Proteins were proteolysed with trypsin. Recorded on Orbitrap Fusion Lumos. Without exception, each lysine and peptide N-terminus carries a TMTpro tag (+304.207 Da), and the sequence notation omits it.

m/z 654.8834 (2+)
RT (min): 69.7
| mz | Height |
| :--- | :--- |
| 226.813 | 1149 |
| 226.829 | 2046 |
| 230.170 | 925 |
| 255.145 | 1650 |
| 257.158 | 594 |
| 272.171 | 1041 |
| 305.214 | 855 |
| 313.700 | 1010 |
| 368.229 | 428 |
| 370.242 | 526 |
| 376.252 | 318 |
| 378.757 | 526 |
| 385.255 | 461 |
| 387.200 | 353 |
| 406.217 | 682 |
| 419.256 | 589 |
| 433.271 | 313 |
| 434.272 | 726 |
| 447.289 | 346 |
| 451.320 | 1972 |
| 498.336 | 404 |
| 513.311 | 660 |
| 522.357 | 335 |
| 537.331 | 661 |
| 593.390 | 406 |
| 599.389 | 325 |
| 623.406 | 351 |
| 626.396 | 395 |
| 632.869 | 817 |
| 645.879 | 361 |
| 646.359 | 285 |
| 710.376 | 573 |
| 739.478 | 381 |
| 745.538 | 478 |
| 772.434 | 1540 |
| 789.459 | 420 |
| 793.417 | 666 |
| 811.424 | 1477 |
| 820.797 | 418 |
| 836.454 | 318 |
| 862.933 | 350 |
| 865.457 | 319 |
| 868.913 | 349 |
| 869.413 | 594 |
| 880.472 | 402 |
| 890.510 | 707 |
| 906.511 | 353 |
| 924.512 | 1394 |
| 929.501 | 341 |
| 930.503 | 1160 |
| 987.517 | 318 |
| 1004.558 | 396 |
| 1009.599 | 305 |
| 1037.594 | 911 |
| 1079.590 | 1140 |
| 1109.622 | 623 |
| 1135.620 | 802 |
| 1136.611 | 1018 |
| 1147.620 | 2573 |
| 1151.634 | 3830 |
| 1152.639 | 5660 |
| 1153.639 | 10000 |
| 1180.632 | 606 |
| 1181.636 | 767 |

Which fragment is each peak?
272.171 y(2), 385.255 y(3), 498.336 y(4), 599.389 y(5), 789.459 y(6), 890.510 y(7), 419.256 b(1), 710.376 b(3), 811.424 b(4), 924.512 b(5), 1037.594 b(6), 255.145 y(2)-NH3, 368.229 y(3)-NH3, 772.434 y(6)-NH3, 793.417 b(4)-H2O, 906.511 b(5)-H2O, 1009.599 a(6), 645.879 precursor-H2O²⁺, 305.214 intact tag

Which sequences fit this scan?
NTW[Trp->Kynurenin]TLLPR
Chance of being right: 90%

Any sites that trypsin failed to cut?
None present.

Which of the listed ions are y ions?
y2, y3, y4, y5, y6 and y7.

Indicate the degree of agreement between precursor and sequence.
Calc. m/z 654.8834, error 0.0 ppm.